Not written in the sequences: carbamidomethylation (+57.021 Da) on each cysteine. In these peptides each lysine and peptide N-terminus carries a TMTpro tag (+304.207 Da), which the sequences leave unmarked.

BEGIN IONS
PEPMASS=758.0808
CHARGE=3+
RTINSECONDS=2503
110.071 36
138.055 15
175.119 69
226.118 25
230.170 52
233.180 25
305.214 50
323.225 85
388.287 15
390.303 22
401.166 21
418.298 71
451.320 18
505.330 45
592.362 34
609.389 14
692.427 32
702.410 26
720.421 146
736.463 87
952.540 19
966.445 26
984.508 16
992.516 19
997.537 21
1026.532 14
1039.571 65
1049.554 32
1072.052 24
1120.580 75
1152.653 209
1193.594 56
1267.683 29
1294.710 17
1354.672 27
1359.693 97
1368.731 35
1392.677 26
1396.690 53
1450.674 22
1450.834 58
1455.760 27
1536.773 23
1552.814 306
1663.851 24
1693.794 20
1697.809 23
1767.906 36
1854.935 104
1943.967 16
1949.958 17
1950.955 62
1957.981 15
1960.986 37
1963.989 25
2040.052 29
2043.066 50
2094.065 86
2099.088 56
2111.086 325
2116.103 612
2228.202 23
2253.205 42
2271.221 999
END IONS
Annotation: 1552.81: y11 | 1152.65: y7 | 720.42: b4 | 1854.94: y14 | 736.46: y3 | 1120.58: b8 | 418.30: b1 | 175.12: y1 | 1039.57: y6 | 305.21: whole tag | 505.33: b2 | 1767.91: y13 | 1368.73: y9 | 592.36: b3 | 692.43: a4 | 1049.55: b14++ | 1267.68: y8 | 1455.76: y10 | 702.41: b4-H2O | 1663.85: y12-NH3 | 1536.77: b12 | 390.30: a1 | 401.17: internal PSTD | 952.54: y5
Hits:
- LSSQPSTDISTDKER (confident)
Mods: only the fixed ones; Formula: C83[13C]14H164N22[15N]4O35; Error: +0.1 ppm; Intensity explained: 33%; Bond coverage: 12 of 14; Observed mass: 2271.221 Da

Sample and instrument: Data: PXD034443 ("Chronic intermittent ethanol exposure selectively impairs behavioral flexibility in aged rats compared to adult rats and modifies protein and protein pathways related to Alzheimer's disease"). The sample originates from Rattus norvegicus. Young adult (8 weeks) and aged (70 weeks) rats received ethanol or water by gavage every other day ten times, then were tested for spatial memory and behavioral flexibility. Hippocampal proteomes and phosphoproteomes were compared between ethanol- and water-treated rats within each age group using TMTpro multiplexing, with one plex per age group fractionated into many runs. Conditions of this sample: material: hippocampus; time: young adult (8 weeks old at start); tmt mix: ethanol gavage and water gavage rats; fraction: 23. Peptides were produced with trypsin as the protease. What were the spectra measured on? Q Exactive HF.